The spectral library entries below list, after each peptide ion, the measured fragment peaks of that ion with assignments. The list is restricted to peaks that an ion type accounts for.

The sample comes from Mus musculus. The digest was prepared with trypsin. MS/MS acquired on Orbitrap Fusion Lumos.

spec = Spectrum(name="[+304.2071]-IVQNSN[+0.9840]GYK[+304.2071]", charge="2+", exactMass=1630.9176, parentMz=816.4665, productMz=np.array([671.403, 418.298, 517.366, 390.303, 305.214, 961.525, 451.319, 786.430, 645.425, 759.467, 1214.629, 987.504, 873.462, 846.499, 1115.563, 614.383, 1098.539, 1181.607, 1018.548, 818.505, 489.371]), intensity=np.array([100.0, 93.8, 45.2, 44.3, 43.6, 38.6, 32.3, 23.8, 22.1, 20.1, 17.2, 16.5, 16.1, 13.0, 12.7, 12.3, 10.8, 6.2, 5.3, 4.9, 4.8]), assignment=["y3", "b1", "b2", "a1", "whole tag", "b6", "y1", "y4", "b3", "b4", "y8", "y6", "y5", "b5", "y7", "y2", "y7-NH3", "b8", "b7", "a5", "a2"])
Match confidence: 99%

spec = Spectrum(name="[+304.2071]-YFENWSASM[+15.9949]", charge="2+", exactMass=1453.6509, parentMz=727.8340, productMz=np.array([253.085, 858.430, 166.053, 744.389, 468.278, 159.092, 189.087, 615.346, 235.075, 1016.515, 1044.509, 440.283, 1131.542, 830.436, 306.112, 1113.530, 324.123, 305.214, 716.394, 587.351, 159.076, 393.144, 120.081, 1103.546, 1184.567, 411.154]), intensity=np.array([100.0, 98.4, 79.8, 52.2, 49.1, 46.0, 37.4, 32.8, 20.4, 17.7, 16.9, 14.3, 14.0, 13.4, 12.6, 12.3, 10.8, 8.4, 8.4, 6.3, 5.9, 5.0, 4.7, 4.4, 4.0, 3.7]), assignment=["y2", "b4", "y1", "b3", "b1", "Imm-W", "y2-CH4SO", "b2", "y2-H2O", "a5", "b5", "a1", "b6", "a4", "y3-H2O", "b6-H2O", "y3", "whole tag", "a3", "a2", "int. SA", "y4-H2O", "Imm-F", "a6", "b7-H2O", "y4"])
Match confidence: 99%